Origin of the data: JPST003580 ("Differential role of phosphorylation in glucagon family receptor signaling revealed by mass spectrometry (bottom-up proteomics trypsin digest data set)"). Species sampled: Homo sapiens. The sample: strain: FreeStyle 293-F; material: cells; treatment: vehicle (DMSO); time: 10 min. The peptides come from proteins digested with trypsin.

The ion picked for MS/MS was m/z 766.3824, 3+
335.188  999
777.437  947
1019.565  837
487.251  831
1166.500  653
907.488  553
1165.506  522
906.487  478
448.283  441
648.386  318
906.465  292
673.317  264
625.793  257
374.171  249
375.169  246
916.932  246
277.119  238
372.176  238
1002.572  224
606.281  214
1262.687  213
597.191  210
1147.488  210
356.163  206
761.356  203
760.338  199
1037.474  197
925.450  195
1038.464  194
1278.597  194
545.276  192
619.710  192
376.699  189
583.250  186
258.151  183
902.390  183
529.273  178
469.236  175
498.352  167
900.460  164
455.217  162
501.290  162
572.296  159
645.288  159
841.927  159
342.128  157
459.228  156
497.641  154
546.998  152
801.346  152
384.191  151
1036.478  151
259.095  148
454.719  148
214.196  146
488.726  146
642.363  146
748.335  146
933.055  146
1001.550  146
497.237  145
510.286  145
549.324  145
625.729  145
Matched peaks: 335.188: y3; 448.283: y4; 648.386: y6; 777.437: y7; 906.487: y8; 1019.565: y9; 510.286: y9²⁺; 374.171: b3; 487.251: b4; 673.317: b6; 760.338: b7; 1036.478: b9; 1165.506: b10; 1278.597: b11; 1001.550: y9-H2O; 356.163: b3-H2O; 469.236: b4-H2O; 1147.488: b10-H2O; 259.095: int EE; 277.119: int FE; 372.176: int EEI; 907.488: y8 13C; 1166.500: b10 13C
Possible sequences:
  (+57.02)-TSQIGESFEEILEETVISTK: tentative
Observed mass: 2296.125 Da